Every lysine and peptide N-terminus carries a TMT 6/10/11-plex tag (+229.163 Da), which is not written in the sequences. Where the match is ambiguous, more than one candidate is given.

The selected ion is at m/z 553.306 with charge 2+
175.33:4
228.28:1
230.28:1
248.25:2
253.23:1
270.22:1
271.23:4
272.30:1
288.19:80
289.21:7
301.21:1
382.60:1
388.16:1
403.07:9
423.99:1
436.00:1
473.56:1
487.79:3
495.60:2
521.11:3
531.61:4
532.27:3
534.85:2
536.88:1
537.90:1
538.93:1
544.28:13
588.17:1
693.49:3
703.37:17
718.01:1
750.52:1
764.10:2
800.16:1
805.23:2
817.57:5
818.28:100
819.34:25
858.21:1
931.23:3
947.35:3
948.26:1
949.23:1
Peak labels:
271.23 → y2-NH3
288.19 → y2
403.07 → y3
544.28 → precursor-H2O^2
703.37 → b5
818.28 → b6
819.34 → b6+i
931.23 → b7
Plausible peptides:
1. ASSLDDLR, probability 99%
Chemical formula: C43[13C]4H81N12[15N]O17
Calculated mass: 1104.5978 Da
Share of listed intensity explained: 79%
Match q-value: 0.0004
Species: Homo sapiens
Neutral mass: 1104.597 Da
Stretches of unproven order: A1-D5

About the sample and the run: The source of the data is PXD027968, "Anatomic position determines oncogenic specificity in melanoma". The sample was sourced from Homo sapiens. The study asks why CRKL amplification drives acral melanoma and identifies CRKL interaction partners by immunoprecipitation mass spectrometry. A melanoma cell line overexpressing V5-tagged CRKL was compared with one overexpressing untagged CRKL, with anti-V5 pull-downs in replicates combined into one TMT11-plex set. Cell lysis, anti-V5 immunoprecipitation on Protein G beads, on-bead trypsin/LysC digestion, TMT11-plex labelling, high-pH reversed-phase fractionation into 4 fractions; EASY-nLC 1200 with Orbitrap Fusion Lumos, MS3 SPS. Sample conditions: strain: WM3918; material: melanoma cells; genotype: CRKL overexpression; extract: anti-V5 immunoprecipitation; multiplexed groups: V5-tagged CRKL bait (6 replicates) and untagged CRKL control (5 replicates). Digestion: trypsin. Instrument = Orbitrap Fusion Lumos; fragmentation = CID. MS2 resolution: low (0.5 m/z tolerance).